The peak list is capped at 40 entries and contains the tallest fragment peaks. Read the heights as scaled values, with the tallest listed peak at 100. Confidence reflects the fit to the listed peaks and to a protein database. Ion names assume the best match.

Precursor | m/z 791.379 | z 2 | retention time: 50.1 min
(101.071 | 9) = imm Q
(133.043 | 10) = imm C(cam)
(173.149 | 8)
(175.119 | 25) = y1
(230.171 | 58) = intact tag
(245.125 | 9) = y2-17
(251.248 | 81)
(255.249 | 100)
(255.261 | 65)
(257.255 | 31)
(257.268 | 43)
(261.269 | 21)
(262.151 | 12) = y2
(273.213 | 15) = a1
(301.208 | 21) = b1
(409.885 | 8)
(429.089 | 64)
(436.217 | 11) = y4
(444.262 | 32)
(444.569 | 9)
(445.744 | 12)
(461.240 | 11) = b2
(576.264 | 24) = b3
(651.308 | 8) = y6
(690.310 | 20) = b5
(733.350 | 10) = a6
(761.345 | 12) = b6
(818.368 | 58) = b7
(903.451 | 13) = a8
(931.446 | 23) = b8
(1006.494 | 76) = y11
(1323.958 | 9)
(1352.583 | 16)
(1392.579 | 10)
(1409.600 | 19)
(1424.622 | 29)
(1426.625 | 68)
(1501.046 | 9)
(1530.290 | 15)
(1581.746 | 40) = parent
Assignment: [TMT6plex]-AC[Carbamidomethyl]DGGAGLQSSSSR (near certain, 99%)
Calculated monoisotopic mass: 1580.7416 Da
Matched intensity: 42%
Bond coverage: 10 of 13
Protein's organism: Cyprinodon variegatus
Order not fixed by the main ion series: Q9-S10

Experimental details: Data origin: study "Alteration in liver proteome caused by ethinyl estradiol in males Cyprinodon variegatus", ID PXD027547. The sample is from Cyprinodon variegatus. Recorded for this sample: run type: fraction series; material: liver; sex: male; TMT mix: 5 ethinyl estradiol 100 ng/L pools and 5 solvent control (DMSO) pools; time: 7 days exposure. Proteins were proteolysed with trypsin. The instrument in this experiment was LTQ Orbitrap Elite.